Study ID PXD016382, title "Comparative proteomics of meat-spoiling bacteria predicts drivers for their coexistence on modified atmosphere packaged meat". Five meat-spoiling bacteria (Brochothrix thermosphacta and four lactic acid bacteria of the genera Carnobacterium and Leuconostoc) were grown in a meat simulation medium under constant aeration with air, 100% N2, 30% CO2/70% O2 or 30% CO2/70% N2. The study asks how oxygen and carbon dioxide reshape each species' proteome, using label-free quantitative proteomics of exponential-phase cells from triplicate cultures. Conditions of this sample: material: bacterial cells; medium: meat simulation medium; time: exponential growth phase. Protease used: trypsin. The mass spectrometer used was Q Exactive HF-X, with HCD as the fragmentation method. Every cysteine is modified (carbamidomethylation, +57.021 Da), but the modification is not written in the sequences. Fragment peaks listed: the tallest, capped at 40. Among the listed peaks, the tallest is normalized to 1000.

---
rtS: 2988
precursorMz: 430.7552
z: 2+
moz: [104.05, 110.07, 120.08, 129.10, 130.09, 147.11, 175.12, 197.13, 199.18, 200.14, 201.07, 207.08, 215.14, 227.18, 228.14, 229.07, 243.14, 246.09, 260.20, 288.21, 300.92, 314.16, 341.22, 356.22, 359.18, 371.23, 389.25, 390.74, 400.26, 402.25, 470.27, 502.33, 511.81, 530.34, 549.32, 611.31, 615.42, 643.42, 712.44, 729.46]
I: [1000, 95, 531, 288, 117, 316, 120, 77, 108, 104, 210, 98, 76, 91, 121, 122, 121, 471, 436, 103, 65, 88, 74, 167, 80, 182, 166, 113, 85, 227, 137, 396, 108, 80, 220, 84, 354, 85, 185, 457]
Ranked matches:
1. MNLLELK: 0.50
2. MNILEIK: 0.50
Fragment ions, assuming the first:
* 104.05 = M immonium
* 246.09 = b2
* 729.46 = y6
* 260.20 = y2
* 502.33 = y4
* 615.42 = y5
* 147.11 = y1
* 129.10 = y1-H2O
* 712.44 = y6-NH3
* 371.23 = y3-H2O
* 356.22 = internal LLE
* 389.25 = y3
* 470.27 = internal NLLE
* 229.07 = b2-NH3
* 228.14 = internal NL
* 243.14 = internal LE
* 130.09 = y1-NH3
* 199.18 = internal LL-CO
* 200.14 = internal NL-CO
* 227.18 = internal LL
* 359.18 = b3
* 215.14 = internal LE-CO
* 341.22 = internal NLL